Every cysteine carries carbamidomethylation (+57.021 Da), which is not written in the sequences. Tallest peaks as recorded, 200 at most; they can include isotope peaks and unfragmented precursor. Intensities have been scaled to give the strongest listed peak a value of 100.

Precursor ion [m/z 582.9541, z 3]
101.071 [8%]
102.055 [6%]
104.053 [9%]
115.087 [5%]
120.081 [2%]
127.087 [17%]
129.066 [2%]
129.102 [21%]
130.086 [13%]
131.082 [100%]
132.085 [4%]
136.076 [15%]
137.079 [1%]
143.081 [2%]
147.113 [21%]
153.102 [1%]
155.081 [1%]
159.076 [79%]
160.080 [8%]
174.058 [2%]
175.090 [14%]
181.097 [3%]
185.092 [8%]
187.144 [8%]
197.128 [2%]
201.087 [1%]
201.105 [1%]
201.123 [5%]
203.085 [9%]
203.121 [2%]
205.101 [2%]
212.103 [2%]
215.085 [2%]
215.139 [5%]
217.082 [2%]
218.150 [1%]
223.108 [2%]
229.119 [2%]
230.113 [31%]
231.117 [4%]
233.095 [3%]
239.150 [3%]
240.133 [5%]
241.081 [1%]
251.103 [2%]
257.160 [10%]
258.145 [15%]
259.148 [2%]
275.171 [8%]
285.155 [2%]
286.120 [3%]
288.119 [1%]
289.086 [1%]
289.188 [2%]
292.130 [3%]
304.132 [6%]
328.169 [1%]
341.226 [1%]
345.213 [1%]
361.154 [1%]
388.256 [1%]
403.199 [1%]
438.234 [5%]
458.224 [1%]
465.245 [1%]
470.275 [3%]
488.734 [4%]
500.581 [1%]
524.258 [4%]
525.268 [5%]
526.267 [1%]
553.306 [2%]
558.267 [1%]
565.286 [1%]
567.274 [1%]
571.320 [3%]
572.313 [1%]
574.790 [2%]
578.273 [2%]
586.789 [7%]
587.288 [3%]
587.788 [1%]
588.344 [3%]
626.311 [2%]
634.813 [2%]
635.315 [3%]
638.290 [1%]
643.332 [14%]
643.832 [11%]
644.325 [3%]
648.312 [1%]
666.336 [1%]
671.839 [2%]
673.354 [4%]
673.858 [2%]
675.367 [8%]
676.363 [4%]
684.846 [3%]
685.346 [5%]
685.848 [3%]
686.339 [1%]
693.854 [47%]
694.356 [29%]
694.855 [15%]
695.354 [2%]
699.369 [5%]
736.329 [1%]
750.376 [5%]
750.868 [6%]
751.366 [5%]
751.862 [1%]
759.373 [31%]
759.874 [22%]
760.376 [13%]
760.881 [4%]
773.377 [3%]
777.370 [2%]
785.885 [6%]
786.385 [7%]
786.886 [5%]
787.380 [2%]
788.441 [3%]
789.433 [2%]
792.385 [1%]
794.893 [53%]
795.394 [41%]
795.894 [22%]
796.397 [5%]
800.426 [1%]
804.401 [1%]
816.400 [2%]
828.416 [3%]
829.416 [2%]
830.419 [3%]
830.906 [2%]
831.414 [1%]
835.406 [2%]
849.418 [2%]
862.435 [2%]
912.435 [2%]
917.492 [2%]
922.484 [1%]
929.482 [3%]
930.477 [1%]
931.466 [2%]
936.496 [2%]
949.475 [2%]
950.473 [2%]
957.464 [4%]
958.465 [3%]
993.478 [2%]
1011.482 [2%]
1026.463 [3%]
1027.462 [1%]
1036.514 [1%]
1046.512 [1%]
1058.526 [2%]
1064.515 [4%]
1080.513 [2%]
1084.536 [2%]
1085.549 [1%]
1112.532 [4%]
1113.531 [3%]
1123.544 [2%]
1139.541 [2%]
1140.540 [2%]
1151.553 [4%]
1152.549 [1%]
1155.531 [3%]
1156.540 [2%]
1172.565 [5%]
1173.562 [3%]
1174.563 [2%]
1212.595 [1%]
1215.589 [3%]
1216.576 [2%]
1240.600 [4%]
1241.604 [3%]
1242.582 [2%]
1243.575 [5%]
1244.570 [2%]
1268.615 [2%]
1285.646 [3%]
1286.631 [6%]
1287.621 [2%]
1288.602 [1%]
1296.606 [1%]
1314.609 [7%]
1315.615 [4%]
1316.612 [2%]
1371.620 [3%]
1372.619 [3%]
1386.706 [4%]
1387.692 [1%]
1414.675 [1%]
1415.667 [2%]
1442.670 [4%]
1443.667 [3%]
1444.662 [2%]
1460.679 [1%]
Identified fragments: 101.071 is immonium Q, 102.055 is immonium E, 104.053 is immonium M, 115.087 is AA-CO internal, 120.081 is immonium F, 129.102 is y1-H2O, 130.086 is y1-NH3, 131.082 is a2, 132.085 is a2 M+1, 136.076 is immonium Y, 137.079 is immonium Y M+1, 143.081 is AA internal, 147.113 is y1, 159.076 is b2, 160.080 is b2 M+1, 175.090 is AM-CO internal, 187.144 is TL-CO internal, 197.128 is TL-H2O internal, 203.085 is AM internal, 205.101 is MT-CO internal, 212.103 is b3-H2O, 215.085 is MT-H2O internal, 215.139 is TL internal, 223.108 is SY-CO internal, 230.113 is b3, 231.117 is b3 M+1, 233.095 is MT internal, 251.103 is SY internal, 257.160 is y2-H2O, 258.145 is y2-NH3, 259.148 is y2-NH3 M+1, 275.171 is y2, 286.120 is AMT-H2O internal, 292.130 is YQ internal, 304.132 is AMT internal, 361.154 is b4, 438.234 is y3, 458.224 is TLNE internal, 465.245 is y7^2, 525.268 is y4, 526.267 is y4 M+1, 578.273 is y9-NH3^2, 586.789 is y9^2, 587.288 is y9^2 M+1, 587.788 is y9^2 M+2, 626.311 is y5, 634.813 is y10-NH3^2, 635.315 is y10-NH3^2 M+1, 643.332 is y10^2, 643.832 is y10^2 M+1, 684.846 is y11-H2O^2, 685.346 is y11-NH3^2, 685.848 is y11-NH3^2 M+1, 693.854 is y11^2, 694.356 is y11^2 M+1, 694.855 is y11^2 M+2, 695.354 is y11^2 M+3, 750.376 is y12-H2O^2, 759.373 is y12^2, 759.874 is y12^2 M+1, 760.376 is y12^2 M+2, 760.881 is y12^2 M+3, 773.377 is y6, 785.885 is y13-H2O^2, 786.385 is y13-NH3^2, 786.886 is y13-NH3^2 M+1, 794.893 is y13^2, 795.394 is y13^2 M+1, 795.894 is y13^2 M+2, 796.397 is y13^2 M+3, 830.419 is y14^2, 929.482 is y7, 1058.526 is y8, 1155.531 is y9-NH3, 1156.540 is y9-NH3 M+1, 1172.565 is y9, 1173.562 is y9 M+1, 1174.563 is y9 M+2, 1268.615 is y10-NH3, 1285.646 is y10, 1386.706 is y11
Matches:
* SAAMTLNERFTSYQK [0.99]
Elemental formula: C75H119N21O25S
Error: -0.1 ppm
Backbone bonds with an ion: 14 of 14
Source protein: Bcl-2-associated transcription factor 1 (BCLAF1, Q9NYF8)
Species: Homo sapiens
Stretches of unproven order: none

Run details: Sample species: Homo sapiens. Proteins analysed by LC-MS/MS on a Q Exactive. Digest: trypsin. Fragmentation was done with HCD.